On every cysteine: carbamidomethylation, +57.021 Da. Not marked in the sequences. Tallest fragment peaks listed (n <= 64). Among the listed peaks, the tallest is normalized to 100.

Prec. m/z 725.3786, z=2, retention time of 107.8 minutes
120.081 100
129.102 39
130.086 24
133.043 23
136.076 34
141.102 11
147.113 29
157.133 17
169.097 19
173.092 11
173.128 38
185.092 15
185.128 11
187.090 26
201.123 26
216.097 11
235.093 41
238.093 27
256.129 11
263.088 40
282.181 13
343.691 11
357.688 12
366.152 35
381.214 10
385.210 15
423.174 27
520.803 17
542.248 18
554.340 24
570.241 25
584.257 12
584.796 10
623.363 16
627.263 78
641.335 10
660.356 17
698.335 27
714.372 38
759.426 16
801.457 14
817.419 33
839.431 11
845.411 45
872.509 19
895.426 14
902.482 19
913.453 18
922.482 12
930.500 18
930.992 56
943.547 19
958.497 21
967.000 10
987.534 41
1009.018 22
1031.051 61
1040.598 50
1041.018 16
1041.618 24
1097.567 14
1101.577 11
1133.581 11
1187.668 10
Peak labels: y1 = 147.113, y6 = 660.356, y7 = 759.426, y8 = 872.509, y9 = 943.547, y10 = 1040.598, y10++ = 520.803, y11 = 1187.668, b2 = 263.088, y1-H2O = 129.102, y1-NH3 = 130.086, a2 = 235.093, int PAL = 282.181, int IDGV = 385.210, immonium F = 120.081
What it could be:
#1 MMFPALVEIDGVK, probability 0.99
Modifications: none; Chemical formula: C66H108N14O18S2; Calculated monoisotopic mass: 1448.7407 Da; Precursor error: +1.3 ppm; Share of listed intensity explained: 29%; Protein match: Uncharacterized protein LOC113495565 isoform X1 (LOC113495565, A0A7E5VPN9); Order taken from the database: E8-V12

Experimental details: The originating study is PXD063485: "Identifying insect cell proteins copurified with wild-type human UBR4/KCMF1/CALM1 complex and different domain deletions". Source organism: Trichoplusia ni. Experimental condition: strain: High Five cells; material: purified recombinant human UBR4/KCMF1/CALM1 complex with copurified insect proteins; extract: HisTrap affinity and size-exclusion purification. The digesting enzyme was trypsin. Setup: Orbitrap Exploris 480, HCD.